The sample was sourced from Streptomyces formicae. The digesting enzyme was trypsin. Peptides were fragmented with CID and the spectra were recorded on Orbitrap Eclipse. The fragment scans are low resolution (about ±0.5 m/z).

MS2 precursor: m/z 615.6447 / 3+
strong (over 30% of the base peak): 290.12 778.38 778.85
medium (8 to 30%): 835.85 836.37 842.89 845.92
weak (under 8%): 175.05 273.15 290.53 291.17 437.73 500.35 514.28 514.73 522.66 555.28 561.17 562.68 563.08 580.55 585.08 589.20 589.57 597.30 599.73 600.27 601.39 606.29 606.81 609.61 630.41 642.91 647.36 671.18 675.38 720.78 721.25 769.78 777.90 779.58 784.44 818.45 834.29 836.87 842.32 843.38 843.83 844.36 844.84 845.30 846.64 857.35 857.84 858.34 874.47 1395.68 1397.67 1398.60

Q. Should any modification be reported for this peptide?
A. Yes. Present: a TMTpro tag on the N-terminus.

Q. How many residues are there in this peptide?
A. Residues: 13.

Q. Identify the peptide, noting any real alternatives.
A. [+304.2071]-WRPGPEQEGVDDR
How sure: secure, 99%
Lower-ranked matches: nothing close

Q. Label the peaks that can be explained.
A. 175.05 is y1 | 290.12 is y2 | 561.17 is y5 | 642.91 is b8 2+ | 778.38 is b11 2+ | 835.85 is b12 2+

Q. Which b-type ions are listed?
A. b8, b11 and b12.

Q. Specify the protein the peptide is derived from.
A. SAM-dependent methyltransferase (KY5_6599, A0A291QJC2), residues 246 to 258.